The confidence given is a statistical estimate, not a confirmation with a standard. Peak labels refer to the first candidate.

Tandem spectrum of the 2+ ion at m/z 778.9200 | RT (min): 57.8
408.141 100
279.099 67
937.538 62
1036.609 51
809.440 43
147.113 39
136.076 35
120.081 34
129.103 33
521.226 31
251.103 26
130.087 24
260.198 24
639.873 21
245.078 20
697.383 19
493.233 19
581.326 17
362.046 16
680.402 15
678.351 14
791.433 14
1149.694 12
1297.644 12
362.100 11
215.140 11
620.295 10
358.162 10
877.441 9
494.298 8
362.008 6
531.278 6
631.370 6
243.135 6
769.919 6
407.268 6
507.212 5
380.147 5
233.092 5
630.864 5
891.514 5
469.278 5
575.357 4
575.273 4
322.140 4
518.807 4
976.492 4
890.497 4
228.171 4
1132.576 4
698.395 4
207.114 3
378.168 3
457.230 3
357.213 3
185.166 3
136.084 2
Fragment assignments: imm F = 120.081, y1-H2O = 129.103, y1-NH3 = 130.087, imm Y = 136.076, y1 = 147.113, internal-EI-CO = 215.140, internal-VK = 228.171, internal-EI = 243.135, internal-DE = 245.078, a2 = 251.103, y2 = 260.198, b2 = 279.099, internal-SSF = 322.140, internal-VKE = 357.213, internal-DEI = 358.162, a3 = 380.147, y3 = 407.268, b3 = 408.141, internal-DEIV = 457.230, y8²⁺ = 469.278, a4 = 493.233, y4 = 494.298, y9²⁺ = 518.807, b4 = 521.226, y10²⁺ = 575.357, y5 = 581.326, b5 = 620.295, y11-H2O²⁺ = 630.864, y11-H2O²⁺ M+1 = 631.370, y11²⁺ = 639.873, y6 = 680.402, y12²⁺ = 697.383, precursor-H2O²⁺ = 769.919, y7-H2O = 791.433, y7 = 809.440, b7 = 877.441, y8 = 937.538, b8 = 976.492, y9 = 1036.609, y10 = 1149.694, b11 = 1297.644
Proposed peptides: {"YDEIVKEVSSFIK": 0.99}
Elemental formula: C72H113N15O23; Calculated monoisotopic mass: 1555.8134 Da; Precursor error: +7.7 ppm; Backbone bonds with an ion: 12 of 12; Neutral mass: 1555.825 Da; Residues the ladder does not order: none

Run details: organism=Dictyostelium discoideum. The study identifies the PripA-TbcrA complex acting as a Rab GAP cascade during macropinosome maturation in Dictyostelium. Proteins bound to PripA-GFP were pulled down with anti-GFP beads, separated by SDS-PAGE, and each lane was cut into three slices for LC-MS/MS. Enzyme: trypsin. Setup: Q Exactive, HCD.